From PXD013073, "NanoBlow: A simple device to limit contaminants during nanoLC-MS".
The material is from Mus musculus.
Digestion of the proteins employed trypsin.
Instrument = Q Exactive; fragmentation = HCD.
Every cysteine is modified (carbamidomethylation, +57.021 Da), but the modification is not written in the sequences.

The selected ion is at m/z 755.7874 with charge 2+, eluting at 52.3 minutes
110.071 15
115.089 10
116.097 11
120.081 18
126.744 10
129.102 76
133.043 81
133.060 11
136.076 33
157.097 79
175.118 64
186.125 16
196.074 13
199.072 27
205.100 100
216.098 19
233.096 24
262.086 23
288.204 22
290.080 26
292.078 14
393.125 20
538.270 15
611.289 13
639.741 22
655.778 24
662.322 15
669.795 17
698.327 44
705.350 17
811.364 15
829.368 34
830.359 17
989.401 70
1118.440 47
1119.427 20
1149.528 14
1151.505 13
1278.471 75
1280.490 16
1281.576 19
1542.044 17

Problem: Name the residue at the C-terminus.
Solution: R (arginine).

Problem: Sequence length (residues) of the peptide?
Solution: 11 residues long.

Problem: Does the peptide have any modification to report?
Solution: Nope.

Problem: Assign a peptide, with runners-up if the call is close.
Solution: TMCECMSCYLR, probability 0.99

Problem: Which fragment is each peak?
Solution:
133.043 → imm C(cam)
136.076 → imm Y
175.118 → y1
205.100 → a2
233.096 → b2
262.086 → int CE-28
288.204 → y2
290.080 → int CE
292.078 → int MC
393.125 → b3
611.289 → y4
639.741 → y9(2+)
698.327 → y5
811.364 → y6-18
829.368 → y6
989.401 → y7
1118.440 → y8
1278.471 → y9

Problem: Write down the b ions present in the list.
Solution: b2 and b3.

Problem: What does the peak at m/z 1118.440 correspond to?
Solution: It is y8 at m/z 1118.440: the last 8 residues (ECMSCYLR), charge 1+.